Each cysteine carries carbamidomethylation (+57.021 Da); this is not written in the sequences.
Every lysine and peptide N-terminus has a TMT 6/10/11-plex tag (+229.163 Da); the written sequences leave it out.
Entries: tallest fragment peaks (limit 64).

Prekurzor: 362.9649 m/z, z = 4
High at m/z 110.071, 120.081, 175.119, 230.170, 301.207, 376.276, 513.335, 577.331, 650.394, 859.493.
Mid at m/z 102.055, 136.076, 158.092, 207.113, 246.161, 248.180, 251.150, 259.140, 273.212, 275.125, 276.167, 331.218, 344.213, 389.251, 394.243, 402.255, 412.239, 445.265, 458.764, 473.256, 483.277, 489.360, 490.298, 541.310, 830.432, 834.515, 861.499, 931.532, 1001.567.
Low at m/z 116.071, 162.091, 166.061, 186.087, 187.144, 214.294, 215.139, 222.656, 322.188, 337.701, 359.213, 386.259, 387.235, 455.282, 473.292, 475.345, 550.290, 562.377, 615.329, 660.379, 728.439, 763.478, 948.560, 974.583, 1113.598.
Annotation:
imm E 102.055
imm H 110.071
AN-CO internal 158.092
AN internal 186.087
tag ion 230.170
LH internal 251.150
a1 273.212
HH internal 275.125
b1 301.207
ALH internal 322.188
y1 376.276
a2 402.255
b2-H2O 412.239
a3 473.292
b3-H2O 483.277
y2 513.335
b4 615.329
y3 650.394
y4 763.478
y5 834.515
y6-NH3 931.532
y6 948.560
Ranking: {"AEANALHHK": "99%"}
Modified residues: only the fixed ones
Formula: C58[13C]8H107N17[15N]2O17
Calculated monoisotopic mass: 1447.8301 Da
Cleavages seen: 7 of 8
From protein: Reticulophagy regulator 2 (RETREG2, Q8NC44)
Observed mass: 1447.830 Da

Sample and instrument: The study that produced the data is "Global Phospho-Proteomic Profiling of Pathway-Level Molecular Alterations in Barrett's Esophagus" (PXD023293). Taxonomy: Homo sapiens. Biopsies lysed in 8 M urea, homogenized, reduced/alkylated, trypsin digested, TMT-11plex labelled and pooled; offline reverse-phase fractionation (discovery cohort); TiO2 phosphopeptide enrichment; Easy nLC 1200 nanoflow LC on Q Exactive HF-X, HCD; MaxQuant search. Sample details: material: esophageal biopsy; multiplexed: Barrett's esophagus, paired adjacent normal and non-Barrett's control biopsies. Digestion was done with trypsin. The instrument was Q Exactive HF-X. Charge deconvolution was applied to those fragments whose charge was readable.